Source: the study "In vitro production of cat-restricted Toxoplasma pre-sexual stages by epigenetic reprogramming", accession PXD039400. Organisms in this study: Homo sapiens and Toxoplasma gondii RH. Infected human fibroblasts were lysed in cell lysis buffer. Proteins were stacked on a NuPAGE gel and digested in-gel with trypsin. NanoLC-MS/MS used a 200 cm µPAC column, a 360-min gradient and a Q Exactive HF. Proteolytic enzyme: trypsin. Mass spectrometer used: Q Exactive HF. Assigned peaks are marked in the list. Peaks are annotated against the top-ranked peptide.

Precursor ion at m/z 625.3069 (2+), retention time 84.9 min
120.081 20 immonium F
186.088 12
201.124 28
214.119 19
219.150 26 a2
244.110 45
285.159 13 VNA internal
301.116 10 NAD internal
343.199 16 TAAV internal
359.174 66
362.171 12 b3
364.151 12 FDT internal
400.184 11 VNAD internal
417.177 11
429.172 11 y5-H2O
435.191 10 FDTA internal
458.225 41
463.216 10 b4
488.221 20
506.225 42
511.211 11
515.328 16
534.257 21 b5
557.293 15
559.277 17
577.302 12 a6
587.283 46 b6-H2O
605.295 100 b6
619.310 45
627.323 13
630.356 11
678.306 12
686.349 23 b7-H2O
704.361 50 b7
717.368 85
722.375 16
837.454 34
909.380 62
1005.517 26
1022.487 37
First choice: VFDTAAVVNADGA
Estimated confidence: strong, 90%
Modified residues: none; Precursor mass error: +0.5 ppm; Share of listed intensity explained: 37%; Bond coverage: 5 of 12; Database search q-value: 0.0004